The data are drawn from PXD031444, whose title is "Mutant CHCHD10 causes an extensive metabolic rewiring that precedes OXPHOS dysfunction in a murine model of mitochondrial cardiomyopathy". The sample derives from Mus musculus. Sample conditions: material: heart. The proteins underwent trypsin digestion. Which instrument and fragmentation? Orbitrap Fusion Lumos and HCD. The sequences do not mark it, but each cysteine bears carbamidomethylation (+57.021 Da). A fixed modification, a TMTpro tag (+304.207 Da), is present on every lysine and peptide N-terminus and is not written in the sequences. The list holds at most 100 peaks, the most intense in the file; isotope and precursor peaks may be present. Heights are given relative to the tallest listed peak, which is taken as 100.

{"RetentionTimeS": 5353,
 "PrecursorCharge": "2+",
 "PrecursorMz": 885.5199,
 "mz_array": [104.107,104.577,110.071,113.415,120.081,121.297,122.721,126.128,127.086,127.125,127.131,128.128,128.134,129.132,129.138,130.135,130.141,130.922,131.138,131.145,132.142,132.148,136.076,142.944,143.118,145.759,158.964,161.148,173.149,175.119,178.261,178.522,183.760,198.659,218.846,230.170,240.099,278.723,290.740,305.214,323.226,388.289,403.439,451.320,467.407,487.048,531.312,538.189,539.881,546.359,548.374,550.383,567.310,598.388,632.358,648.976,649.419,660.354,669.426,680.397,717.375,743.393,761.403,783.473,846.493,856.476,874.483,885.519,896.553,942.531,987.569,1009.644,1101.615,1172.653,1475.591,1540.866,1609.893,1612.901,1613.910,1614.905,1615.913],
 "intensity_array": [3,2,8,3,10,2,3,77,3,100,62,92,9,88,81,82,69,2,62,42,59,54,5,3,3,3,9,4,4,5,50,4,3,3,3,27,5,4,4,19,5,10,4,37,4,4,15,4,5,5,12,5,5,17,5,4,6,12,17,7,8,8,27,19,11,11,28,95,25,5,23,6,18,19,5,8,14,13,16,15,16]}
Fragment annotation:
| m/z | ion |
|---|---|
| 451.320 | y1 |
| 598.388 | y2 |
| 669.426 | y3 |
| 783.473 | y4 |
| 896.553 | y5 |
| 1009.644 | y6 |
| 531.312 | b2 |
| 660.354 | b3 |
| 761.403 | b4 |
| 874.483 | b5 |
| 987.569 | b6 |
| 1101.615 | b7 |
| 1172.653 | b8 |
| 743.393 | b4-H2O |
| 856.476 | b5-H2O |
| 632.358 | a3 |
| 846.493 | a5 |
| 885.519 | p²⁺ |
| 120.081 | immonium F |
| 305.214 | cleaved tag |
| 126.128 | reporter ion |
| 127.125 | reporter ion |
| 127.131 | reporter ion |
| 128.128 | reporter ion |
| 128.134 | reporter ion |
| 129.132 | reporter ion |
| 129.138 | reporter ion |
| 130.135 | reporter ion |
| 130.141 | reporter ion |
| 131.138 | reporter ion |
| 131.145 | reporter ion |
| 132.142 | reporter ion |
| 132.148 | reporter ion |
Rank 1: PEETILNAFK 99%
Molecular formula: C69[13C]14H134N14[15N]4O23
Theoretical neutral mass: 1769.0220 Da
Precursor error: +1.8 ppm
Bonds covered: 8 of 9
Precursor neutral mass: 1769.025 Da